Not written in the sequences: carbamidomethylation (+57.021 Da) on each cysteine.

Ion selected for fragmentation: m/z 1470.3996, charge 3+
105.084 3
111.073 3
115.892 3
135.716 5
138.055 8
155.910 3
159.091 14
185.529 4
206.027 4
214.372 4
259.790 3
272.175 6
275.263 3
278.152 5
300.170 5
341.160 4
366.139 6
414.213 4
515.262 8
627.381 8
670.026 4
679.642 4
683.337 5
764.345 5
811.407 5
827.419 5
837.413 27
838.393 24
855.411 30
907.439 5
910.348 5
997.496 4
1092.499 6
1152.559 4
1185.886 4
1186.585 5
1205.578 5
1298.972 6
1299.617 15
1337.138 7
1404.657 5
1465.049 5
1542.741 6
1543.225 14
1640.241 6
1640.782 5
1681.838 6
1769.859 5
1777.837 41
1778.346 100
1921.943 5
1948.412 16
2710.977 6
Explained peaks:
- y_2+ +MK, 278.152
- y_6+, 764.345
- y_9+ +WAA, 1092.499
- y_10+ +L, 1205.578
- y_28++, 1542.741
- b_2+ +WL, 300.170
- b_3+ +N, 414.213
- b_4+ +T, 515.262
- b_7+ +PGW, 855.411
- b_7-NH3+, 838.393
- a_2+, 272.175
- a_7+, 827.419
- int(PGW), 341.160
- int(PPYLPD), 683.337
- immonium W, 159.091
Rank 1: WLNTPGWPPYLPDLSPGDSLMKPAEELAQLWAAEELDMK (fairly confident)
Modifications: none
Calculated mass: 4408.1436 Da
Mass error: +7.6 ppm
Intensity explained: 27%
Bond coverage: 9 of 38
From protein: Aminopeptidase B (RNPEP, Q9H4A4)
Measured neutral mass: 4408.177 Da
Residues whose order the peaks leave open: W1-L2, P5-W7, P8-L11, P12-Q29, W31-A33, E34-D37, M38-K39

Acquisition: Sample organism: Homo sapiens. Sample details: strain: HCT116; material: cells; medium: SILAC RPMI 1640 with dialysed fetal bovine serum; method: triple SILAC, Q Exactive DDA Top12 proteome. Proteolysis: trypsin. The data were collected using HCD fragmentation.